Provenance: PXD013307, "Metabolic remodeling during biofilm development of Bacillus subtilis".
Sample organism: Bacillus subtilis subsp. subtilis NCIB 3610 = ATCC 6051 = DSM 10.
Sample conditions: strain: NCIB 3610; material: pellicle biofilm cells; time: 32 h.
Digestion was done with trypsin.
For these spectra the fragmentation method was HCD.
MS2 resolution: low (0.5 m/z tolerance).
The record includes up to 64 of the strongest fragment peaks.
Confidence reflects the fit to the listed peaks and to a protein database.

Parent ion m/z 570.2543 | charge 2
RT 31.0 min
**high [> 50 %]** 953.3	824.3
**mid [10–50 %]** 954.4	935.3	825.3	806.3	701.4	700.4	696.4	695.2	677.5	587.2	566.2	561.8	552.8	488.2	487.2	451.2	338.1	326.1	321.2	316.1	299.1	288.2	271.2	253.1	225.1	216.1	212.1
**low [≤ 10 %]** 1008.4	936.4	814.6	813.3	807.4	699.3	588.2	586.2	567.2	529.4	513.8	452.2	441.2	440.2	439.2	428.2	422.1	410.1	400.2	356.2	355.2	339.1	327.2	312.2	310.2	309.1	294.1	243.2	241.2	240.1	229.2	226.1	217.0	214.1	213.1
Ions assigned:
338.1: y2
451.2: y3
566.2: y4
695.2: y5
824.3: y6
953.3: y7
316.1: b2
806.3: y6-H2O
935.3: y7-H2O
288.2: a2
452.2: y3 isotope
567.2: y4 isotope
696.4: y5 isotope
807.4: y6-H2O isotope
825.3: y6 isotope
936.4: y7-H2O isotope
954.4: y7 isotope
Peptide: WEEEDIYR
ID confidence: 99%
Also possible: none
Mods: none
Calculated mass: 1138.4931 Da
Intensity explained: 49%
Backbone bonds with an ion: 6 of 7
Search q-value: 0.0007
Precursor neutral mass: 1138.494 Da
Order taken from the database: Y7-R8